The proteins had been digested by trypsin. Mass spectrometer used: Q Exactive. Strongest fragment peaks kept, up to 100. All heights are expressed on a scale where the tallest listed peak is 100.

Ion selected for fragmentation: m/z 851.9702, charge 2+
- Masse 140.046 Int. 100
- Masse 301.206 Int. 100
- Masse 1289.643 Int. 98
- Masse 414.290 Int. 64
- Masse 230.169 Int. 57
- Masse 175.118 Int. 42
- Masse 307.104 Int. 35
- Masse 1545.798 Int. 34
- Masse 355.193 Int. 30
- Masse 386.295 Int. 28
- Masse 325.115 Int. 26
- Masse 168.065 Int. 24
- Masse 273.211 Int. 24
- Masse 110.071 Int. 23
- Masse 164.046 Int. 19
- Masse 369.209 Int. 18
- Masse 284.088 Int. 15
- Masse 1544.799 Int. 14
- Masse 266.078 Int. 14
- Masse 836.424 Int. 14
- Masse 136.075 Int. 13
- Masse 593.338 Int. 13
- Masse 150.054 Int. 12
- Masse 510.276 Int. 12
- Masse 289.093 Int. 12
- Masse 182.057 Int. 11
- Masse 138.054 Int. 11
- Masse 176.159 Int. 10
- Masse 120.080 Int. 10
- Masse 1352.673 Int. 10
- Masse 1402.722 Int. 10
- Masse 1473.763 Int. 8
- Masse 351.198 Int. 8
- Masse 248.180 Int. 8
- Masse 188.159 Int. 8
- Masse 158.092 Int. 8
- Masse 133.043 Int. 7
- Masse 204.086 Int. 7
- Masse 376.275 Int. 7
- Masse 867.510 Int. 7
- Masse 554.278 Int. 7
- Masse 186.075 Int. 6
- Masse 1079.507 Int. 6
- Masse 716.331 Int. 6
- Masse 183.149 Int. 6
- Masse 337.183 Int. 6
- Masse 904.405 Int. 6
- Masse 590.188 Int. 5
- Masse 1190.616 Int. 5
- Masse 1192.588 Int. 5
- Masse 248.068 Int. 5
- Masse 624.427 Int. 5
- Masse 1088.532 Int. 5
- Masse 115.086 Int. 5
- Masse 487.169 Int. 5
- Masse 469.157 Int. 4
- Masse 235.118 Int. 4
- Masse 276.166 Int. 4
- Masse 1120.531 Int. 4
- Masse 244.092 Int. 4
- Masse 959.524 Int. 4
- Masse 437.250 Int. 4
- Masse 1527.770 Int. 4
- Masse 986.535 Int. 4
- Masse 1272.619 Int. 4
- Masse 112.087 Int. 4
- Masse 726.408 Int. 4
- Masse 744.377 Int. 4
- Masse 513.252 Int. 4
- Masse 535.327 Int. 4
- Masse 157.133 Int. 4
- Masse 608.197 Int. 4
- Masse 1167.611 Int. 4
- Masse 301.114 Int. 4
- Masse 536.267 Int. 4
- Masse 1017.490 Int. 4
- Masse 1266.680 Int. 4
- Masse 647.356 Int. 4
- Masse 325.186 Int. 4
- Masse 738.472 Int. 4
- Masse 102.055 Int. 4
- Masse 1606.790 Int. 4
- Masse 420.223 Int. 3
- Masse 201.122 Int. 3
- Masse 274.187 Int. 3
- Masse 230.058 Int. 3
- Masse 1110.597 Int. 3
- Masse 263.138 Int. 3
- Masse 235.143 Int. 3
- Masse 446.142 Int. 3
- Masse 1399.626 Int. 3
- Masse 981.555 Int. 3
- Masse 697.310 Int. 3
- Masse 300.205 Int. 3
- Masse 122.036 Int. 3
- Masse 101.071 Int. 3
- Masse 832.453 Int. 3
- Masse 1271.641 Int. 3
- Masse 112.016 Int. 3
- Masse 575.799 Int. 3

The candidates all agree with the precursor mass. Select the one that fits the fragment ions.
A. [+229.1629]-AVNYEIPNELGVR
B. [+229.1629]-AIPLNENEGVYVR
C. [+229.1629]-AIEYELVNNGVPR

B
Number of matched b and y ions: 4 for A, 18 for B and 5 for C.

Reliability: 0.99
Peaks accounted for: b1 at 301.206 | y11 at 1289.643 | b2 at 414.290 | cleaved tag at 230.169 | y1 at 175.118 | a2 at 386.295 | a1 at 273.211 | y7 at 836.424 | imm. Y at 136.075 | y5 at 593.338 | y12 at 1402.722 | y1-NH3 at 158.092 | b6 at 867.510 | y9 at 1079.507 | y10 at 1192.588 | b4 at 624.427 | y3 at 437.250 | y11-NH3 at 1272.619 | imm. R-NH3 at 112.087 | b9 at 1167.611 | NEG internal at 301.114 | b10 at 1266.680 | PLN internal at 325.186 | b5 at 738.472 | imm. E at 102.055 | y3-NH3 at 420.223 | y2 at 274.187 | b8 at 1110.597 | b7 at 981.555 | PLNENE internal at 697.310 | y11-H2O at 1271.641